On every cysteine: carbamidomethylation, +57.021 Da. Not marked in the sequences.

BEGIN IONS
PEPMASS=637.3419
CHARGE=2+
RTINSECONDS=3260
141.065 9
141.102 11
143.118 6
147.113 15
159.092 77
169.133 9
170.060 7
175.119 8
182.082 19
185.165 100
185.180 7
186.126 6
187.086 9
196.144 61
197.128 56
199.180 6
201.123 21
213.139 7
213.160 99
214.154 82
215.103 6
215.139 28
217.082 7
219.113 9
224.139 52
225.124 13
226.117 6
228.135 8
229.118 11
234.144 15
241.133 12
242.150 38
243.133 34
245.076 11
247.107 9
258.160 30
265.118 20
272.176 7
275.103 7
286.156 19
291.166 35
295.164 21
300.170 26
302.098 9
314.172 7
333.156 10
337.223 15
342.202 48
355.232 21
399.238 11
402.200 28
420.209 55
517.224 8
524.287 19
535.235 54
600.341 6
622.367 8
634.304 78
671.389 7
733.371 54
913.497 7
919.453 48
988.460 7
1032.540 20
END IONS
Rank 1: QLIWVVDEGSK
Confidence in the match: confident
Other possibilities: none
Formula: C58H92N14O18
Calculated mass: 1272.6714 Da
Error: -1.7 ppm
Intensity explained: 56%
From protein: Long chain acyl-CoA synthetase 7, peroxisomal (MMYC01_201469, A0A175WCX5)
Organism: Madurella mycetomatis
Matched peaks:
mz,ion
147.113,y1
159.092,Imm-W
214.154,a2
215.103,int(VD)
217.082,int(DE-CO)
224.139,b2-H2O
225.124,b2-NH3
234.144,y2
242.150,b2
245.076,int(DE)
258.160,int(WV-CO)
272.176,int(IW-CO)
286.156,int(WV)
291.166,y3
300.170,int(IW)
302.098,int(DEG)
314.172,int(VVD)
337.223,b3-H2O
355.232,b3
399.238,int(IWV)
402.200,y4-H2O
420.209,y4
517.224,y5-H2O
524.287,b4-NH3
535.235,y5
622.367,b5-H2O
634.304,y6
733.371,y7
919.453,y8
1032.540,y9

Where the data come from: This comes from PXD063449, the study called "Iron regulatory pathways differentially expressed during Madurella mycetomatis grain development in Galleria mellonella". The biological source of the sample is Madurella mycetomatis. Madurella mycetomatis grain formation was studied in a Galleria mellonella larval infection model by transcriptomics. Mycelia grown 7 days in iron-deplete medium, ground in liquid nitrogen, SDS lysis, FASP tryptic digest; 250 ng peptides on Dionex RSLCnano with Q Exactive, 2 h 13 min gradient, Top15 DDA; Proteome Discoverer search. Sample conditions: strain: MM55; material: mycelia; treatment: iron limitation; time: 7 days; medium: iron-deplete yeast nitrogen base with glucose and glutamine, pH 6.5; extract: SDS lysate, FASP tryptic digest. The sample was digested using trypsin. Peptides were fragmented with HCD and the spectra were recorded on Q Exactive.